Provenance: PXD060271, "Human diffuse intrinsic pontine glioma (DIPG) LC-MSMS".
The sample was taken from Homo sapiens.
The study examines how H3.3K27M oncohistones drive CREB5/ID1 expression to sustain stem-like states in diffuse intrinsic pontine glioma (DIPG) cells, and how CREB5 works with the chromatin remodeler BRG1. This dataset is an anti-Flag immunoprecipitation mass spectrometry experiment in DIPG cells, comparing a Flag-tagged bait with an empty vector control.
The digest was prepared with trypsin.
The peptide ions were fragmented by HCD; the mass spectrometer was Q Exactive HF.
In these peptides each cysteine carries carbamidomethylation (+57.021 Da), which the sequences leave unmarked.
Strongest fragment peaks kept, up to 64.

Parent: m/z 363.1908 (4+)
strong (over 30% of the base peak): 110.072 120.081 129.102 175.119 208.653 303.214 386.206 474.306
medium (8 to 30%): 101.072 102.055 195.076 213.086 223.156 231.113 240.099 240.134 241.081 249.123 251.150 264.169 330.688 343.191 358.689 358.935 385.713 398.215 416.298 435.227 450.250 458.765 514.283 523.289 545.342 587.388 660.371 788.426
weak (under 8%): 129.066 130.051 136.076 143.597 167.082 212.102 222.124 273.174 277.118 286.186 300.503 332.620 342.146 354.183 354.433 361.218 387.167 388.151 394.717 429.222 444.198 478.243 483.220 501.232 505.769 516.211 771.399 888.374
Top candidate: QEFEKQDELKR
P(correct): 99%
PTMs: none; Calculated mass: 1448.7260 Da; Precursor error: +5.6 ppm; Share of listed intensity explained: 62%; Backbone bonds with an ion: 9 of 10; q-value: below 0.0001; Measured neutral mass: 1448.734 Da; Order not fixed by the main ion series: Q1-E2
Fragment annotation: 101.072 -> a1 | 102.055 -> imm(E) | 120.081 -> imm(F) | 143.597 -> y2-NH3 2+ | 175.119 -> y1 | 208.653 -> y3 2+ | 240.099 -> b2-H2O | 241.081 -> b2-NH3 | 249.123 -> internal EF-CO | 264.169 -> y4-H2O 2+ | 273.174 -> y4 2+ | 277.118 -> internal EF | 286.186 -> y2-NH3 | 303.214 -> y2 | 330.688 -> y5 2+ | 358.689 -> p-H2O 4+ | 358.935 -> p-NH3 4+ | 385.713 -> y6-H2O 2+ | 386.206 -> y6-NH3 2+ | 387.167 -> b3-H2O | 388.151 -> b3-NH3 | 394.717 -> y6 2+ | 398.215 -> y9 3+ | 416.298 -> y3 | 444.198 -> b7-H2O 2+ | 450.250 -> y7-NH3 2+ | 458.765 -> y7 2+ | 501.232 -> internal EKQD | 514.283 -> y8-H2O 2+ | 516.211 -> b4-H2O | 523.289 -> y8 2+ | 545.342 -> y4 | 660.371 -> y5 | 771.399 -> y6-NH3 | 788.426 -> y6 | 888.374 -> b7-NH3